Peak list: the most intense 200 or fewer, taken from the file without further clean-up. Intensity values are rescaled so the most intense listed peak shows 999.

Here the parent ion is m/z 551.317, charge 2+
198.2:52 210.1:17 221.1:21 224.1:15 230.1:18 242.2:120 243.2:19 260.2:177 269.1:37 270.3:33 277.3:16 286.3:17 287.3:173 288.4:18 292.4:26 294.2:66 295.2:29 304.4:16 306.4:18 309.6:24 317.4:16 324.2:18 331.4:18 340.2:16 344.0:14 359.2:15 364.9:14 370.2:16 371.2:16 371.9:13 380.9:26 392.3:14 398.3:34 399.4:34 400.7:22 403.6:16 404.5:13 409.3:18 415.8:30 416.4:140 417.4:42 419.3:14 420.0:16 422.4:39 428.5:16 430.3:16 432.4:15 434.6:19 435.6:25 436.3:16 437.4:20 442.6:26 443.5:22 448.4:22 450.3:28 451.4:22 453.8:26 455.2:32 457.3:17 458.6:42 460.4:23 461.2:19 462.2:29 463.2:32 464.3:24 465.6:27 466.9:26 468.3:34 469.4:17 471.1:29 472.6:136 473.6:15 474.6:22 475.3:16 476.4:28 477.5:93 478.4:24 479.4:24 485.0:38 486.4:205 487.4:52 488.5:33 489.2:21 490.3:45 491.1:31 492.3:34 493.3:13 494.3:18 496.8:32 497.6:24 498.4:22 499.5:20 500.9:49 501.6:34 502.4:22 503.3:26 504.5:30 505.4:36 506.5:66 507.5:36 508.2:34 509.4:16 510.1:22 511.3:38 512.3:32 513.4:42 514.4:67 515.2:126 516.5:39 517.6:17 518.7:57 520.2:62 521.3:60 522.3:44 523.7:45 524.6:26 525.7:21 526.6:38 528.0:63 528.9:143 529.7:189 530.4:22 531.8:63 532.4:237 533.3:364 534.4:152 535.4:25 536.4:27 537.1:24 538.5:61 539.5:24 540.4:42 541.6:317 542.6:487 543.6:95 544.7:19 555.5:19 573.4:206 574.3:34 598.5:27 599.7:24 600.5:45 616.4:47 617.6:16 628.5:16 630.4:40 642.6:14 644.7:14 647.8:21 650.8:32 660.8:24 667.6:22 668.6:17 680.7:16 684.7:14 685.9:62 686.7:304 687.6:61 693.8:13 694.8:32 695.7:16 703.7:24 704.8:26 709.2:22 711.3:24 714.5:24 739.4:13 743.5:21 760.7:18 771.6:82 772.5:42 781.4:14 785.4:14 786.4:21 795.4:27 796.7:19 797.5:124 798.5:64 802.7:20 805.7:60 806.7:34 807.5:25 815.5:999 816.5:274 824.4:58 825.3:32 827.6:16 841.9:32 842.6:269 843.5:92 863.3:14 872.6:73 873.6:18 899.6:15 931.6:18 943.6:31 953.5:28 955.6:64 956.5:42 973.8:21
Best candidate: (+57.02)-TKELSPELK, 80%
Matched peaks:
| m/z | ion |
|---|---|
| 242.2 | y2-18 |
| 260.2 | y2 |
| 287.3 | b2 |
| 398.3 | b3-18 |
| 416.4 | b3 |
| 417.4 | b3 13C |
| 472.6 | y8^2+ |
| 486.4 | y4 |
| 487.4 | y4 13C |
| 529.7 | b4 |
| 542.6 | p-18^2+ |
| 573.4 | y5 |
| 574.3 | y5 13C |
| 616.4 | b5 |
| 686.7 | y6 |
| 687.6 | y6 13C |
| 797.5 | y7-18 |
| 815.5 | y7 |
| 816.5 | y7 13C |
| 842.6 | b7 |
| 843.5 | b7 13C |
| 955.6 | b8 |
| 956.5 | b8 13C |

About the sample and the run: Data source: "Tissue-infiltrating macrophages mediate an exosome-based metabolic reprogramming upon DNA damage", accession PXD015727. The sample was obtained from Mus musculus. Digested with trypsin. For these measurements the instrument was LTQ Orbitrap. Low-resolution MS/MS; allow 0.5 m/z on fragment masses.